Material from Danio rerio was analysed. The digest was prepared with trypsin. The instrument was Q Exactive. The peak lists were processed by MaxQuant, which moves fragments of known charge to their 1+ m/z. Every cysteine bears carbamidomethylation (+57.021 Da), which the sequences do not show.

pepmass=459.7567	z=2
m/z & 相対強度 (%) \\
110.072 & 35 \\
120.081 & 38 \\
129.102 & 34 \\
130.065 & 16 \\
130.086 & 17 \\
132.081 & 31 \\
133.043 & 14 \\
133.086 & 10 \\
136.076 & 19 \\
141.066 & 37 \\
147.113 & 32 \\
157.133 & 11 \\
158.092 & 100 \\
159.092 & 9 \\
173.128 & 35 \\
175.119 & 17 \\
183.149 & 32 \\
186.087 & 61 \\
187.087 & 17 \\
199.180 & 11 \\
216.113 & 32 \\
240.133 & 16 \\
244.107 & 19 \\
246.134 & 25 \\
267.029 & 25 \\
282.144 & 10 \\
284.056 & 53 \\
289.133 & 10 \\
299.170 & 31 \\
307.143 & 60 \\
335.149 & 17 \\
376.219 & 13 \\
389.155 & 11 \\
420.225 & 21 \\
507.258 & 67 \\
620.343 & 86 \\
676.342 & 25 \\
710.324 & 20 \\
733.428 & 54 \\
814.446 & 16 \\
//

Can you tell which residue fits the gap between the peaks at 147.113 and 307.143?
Gap of 160.030 observed, consistent with residue mass 160.031 for cysteine (C) with carbamidomethylation.

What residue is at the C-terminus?
Lysine (K)

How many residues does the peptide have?
Peptide length = 8 residues.

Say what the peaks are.
- a2, 158.092
- y5, 620.343
- y4, 507.258
- b2, 186.087
- y2, 307.143
- y6, 733.428
- y1-H2O, 129.102
- y1, 147.113
- b3, 299.170
- y3, 420.225
- y1-NH3, 130.086
- imm C(cam), 133.043
- y2-H2O, 289.133
- b3-NH3, 282.144

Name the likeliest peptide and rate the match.
- NALLSLCK, probability 99%